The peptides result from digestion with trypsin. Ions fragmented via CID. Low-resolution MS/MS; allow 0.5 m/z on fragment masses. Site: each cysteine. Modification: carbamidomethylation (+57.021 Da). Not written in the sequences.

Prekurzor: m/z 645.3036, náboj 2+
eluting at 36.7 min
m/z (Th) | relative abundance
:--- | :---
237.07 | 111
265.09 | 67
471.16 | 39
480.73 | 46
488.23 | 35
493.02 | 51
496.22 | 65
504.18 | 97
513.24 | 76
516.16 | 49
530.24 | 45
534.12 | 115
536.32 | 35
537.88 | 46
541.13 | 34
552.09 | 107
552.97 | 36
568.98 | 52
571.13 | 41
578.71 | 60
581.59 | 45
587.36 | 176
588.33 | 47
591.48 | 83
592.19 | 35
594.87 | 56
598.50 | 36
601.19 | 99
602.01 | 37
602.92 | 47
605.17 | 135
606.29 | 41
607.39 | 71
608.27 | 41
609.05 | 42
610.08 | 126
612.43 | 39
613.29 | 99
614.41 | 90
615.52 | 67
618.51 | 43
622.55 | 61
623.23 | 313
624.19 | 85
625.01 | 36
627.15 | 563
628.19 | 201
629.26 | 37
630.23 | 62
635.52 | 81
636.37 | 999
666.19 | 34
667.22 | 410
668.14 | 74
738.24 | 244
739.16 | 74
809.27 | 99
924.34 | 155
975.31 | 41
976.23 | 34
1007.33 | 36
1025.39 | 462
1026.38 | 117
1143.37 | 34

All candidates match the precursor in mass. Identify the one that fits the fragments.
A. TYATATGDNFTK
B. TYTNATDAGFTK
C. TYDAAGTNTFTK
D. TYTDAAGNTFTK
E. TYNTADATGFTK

Candidate D. Looking at matched b and y ions, we get 8 for A, 7 for B, 7 for C, 14 for D and 9 for E.

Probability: 0.99
Peak labels:
p-H2O 2+ 636.37
y10 1025.39
y6 667.22
b6 623.23
y7 738.24
y9 924.34
b6-H2O 605.17
y5 610.08
y10 M+1 1026.38
b5-H2O 534.12
a2 237.07
b5 552.09
y8 809.27
y10-H2O 2+ 504.18
b6 M+1 624.19
y10 2+ 513.24
y6 M+1 668.14
y7 M+1 739.16
b2 265.09
y4 496.22
b6-H2O M+1 606.29
y10-H2O 1007.33
b5 M+1 552.97
y5-H2O 592.19
b11 1143.37